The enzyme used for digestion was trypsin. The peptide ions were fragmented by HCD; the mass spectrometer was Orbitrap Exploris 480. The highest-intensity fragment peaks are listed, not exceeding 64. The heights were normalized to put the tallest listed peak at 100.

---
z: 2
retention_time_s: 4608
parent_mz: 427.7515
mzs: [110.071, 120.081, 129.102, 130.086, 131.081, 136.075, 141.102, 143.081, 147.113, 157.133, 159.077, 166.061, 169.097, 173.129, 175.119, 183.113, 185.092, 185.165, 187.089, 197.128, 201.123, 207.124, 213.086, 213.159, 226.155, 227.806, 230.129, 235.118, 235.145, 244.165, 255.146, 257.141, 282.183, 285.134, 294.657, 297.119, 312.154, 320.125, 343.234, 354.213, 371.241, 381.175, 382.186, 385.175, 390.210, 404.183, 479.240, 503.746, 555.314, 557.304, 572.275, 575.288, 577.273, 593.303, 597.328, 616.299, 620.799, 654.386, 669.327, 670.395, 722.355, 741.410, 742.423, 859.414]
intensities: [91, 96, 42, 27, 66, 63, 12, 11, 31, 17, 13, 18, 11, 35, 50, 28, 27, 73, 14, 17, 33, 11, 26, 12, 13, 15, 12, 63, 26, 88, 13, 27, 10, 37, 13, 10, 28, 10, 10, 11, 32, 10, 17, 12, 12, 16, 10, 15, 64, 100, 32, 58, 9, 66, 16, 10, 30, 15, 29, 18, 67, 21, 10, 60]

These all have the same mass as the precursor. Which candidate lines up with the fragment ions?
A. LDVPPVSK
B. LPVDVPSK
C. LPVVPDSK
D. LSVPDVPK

D - LSVPDVPK. The number of matched b and y ions is 2 for A, 2 for B, 2 for C and 7 for D.

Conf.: 99%
Marked peaks:
* 129.102 = y1-H2O
* 130.086 = y1-NH3
* 147.113 = y1
* 173.129 = a2
* 183.113 = b2-H2O
* 201.123 = b2
* 226.155 = y2-H2O
* 244.165 = y2
* 282.183 = b3-H2O
* 343.234 = y3
* 555.314 = y5
* 654.386 = y6
* 741.410 = y7
Probably co-isolated: VLSAPPHFHFGQTNR, 4+, precursor 427.72. Ions: y1 175.119, b2 213.159, y3 390.210, y5 575.288, y6 722.355, y7 859.414